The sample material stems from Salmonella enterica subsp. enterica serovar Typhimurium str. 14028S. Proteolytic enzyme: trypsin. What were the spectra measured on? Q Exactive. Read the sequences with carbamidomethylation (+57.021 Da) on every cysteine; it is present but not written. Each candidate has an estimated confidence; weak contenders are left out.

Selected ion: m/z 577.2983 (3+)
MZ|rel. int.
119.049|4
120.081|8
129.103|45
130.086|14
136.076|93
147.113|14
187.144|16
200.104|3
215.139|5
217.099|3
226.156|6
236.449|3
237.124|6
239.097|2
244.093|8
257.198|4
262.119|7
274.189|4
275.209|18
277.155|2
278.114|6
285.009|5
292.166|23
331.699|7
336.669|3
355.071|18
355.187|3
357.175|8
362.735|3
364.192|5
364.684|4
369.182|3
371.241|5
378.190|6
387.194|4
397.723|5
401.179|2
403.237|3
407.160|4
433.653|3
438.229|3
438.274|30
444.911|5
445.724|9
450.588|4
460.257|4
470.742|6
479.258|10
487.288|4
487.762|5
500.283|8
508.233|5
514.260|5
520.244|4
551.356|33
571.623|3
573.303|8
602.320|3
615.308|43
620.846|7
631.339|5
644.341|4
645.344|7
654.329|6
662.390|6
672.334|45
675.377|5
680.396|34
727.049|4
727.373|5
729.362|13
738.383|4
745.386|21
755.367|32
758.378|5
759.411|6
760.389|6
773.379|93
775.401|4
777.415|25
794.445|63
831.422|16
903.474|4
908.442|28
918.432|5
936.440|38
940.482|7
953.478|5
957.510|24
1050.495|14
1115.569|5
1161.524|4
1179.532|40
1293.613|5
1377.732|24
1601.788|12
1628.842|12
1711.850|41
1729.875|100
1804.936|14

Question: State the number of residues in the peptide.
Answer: 14 residues.

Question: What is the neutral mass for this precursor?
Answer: Taking the proton mass 1.00728 off the m/z and then multiplying by 3 gives 1728.873 Da.

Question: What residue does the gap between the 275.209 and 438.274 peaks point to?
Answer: The peaks are 163.065 apart, matching tyrosine (Y) with residue mass 163.063.

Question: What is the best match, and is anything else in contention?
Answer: TLREN[Deamidated]GTYNEIYKK - 99%

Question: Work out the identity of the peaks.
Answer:
y1-H2O+ 129.103
y1-NH3+ 130.086
imm(Y) 136.076
y1+ 147.113
a2+ 187.144
b2+ 215.139
internal-NE 244.093
y2-H2O+ 257.198
y2+ 275.209
internal-IY 277.155
internal-YN 278.114
internal-YK 292.166
y5-H2O++ 331.699
b6++ 336.669
internal-NEI 357.175
b3+ 371.241
b7-H2O++ 378.190
b7++ 387.194
y6++ 397.723
internal-REN[Deamidated] 401.179
internal-YNE 407.160
y3+ 438.274
y7-NH3++ 470.742
y7++ 479.258
b4+ 500.283
internal-LREN[Deamidated] 514.260
internal-YNEI 520.244
y4+ 551.356
parent-NH3+++ 571.623
b5+ 615.308
a6+ 644.341
b6-H2O+ 654.329
y5-H2O+ 662.390
b6+ 672.334
y5+ 680.396
a7+ 745.386
b7-H2O+ 755.367
y12++ 758.378
b7+ 773.379
y6-NH3+ 777.415
y6+ 794.445
b8-H2O+ 918.432
b8+ 936.440
y7-NH3+ 940.482
y7+ 957.510
b9+ 1050.495
y9+ 1115.569
b10-H2O+ 1161.524
b10+ 1179.532
y13+ 1628.842
parent+ 1729.875

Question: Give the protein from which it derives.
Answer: Glutamine-binding periplasmic protein (glnH, A0A0F6AYY7, Salmonella typhimurium), residues 228 to 241; the same sequence is also encoded elsewhere (other genes: 4).